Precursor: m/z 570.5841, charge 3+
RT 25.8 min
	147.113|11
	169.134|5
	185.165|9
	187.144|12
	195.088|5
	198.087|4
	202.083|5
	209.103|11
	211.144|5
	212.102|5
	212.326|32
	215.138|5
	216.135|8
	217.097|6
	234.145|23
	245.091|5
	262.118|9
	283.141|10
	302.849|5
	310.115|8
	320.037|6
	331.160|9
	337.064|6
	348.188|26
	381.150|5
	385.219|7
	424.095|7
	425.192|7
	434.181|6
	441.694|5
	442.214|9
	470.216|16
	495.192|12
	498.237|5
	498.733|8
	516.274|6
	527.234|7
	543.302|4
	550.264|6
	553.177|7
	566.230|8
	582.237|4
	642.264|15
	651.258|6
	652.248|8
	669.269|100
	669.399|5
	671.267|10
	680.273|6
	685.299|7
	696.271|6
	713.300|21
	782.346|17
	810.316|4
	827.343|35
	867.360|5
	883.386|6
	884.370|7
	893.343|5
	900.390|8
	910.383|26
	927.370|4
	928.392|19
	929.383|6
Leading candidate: FNAHGDANTIVC(+119.00)NSK
Reliability: strong
PTMs: cysteinylation on C12; Molecular formula: C69H108N22O25S2; Monoisotopic mass: 1708.7297 Da; Precursor error: +0.4 ppm; Matched intensity: 65%; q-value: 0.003; Protein's organism: Homo sapiens; Order taken from the database: F1-N2, A3-H4, V11-C12
Assigned peaks: 147.113 y(1); 187.144 TI-CO internal; 195.088 HG internal; 202.083 NS internal; 209.103 AH internal; 215.138 TI internal; 216.135 y(2)-H2O; 234.145 y(2); 245.091 b(2)-NH3; 262.118 b(2); 310.115 HGD internal; 331.160 y(3)-NH3; 337.064 C(+119.00)N internal; 348.188 y(3); 381.150 AHGD internal; 424.095 C(+119.00)NS internal; 470.216 b(4); 527.234 b(5); 553.177 y(4)-NH3; 642.264 b(6); 651.258 y(5)-H2O; 652.248 y(5)-NH3; 669.269 y(5); 696.271 b(7)-NH3; 713.300 b(7); 782.346 y(6); 810.316 b(8)-NH3; 827.343 b(8); 900.390 a(9); 910.383 b(9)-H2O; 928.392 b(9)

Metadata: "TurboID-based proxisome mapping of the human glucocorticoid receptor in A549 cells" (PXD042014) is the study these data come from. In terms of species, the sample is from Homo sapiens. Experimental condition: strain: A549; material: cells; extract: streptavidin pull-down of biotinylated proteins. Proteins were subjected to digestion with trypsin. The peptide ions were fragmented by HCD; the mass spectrometer was Q Exactive HF.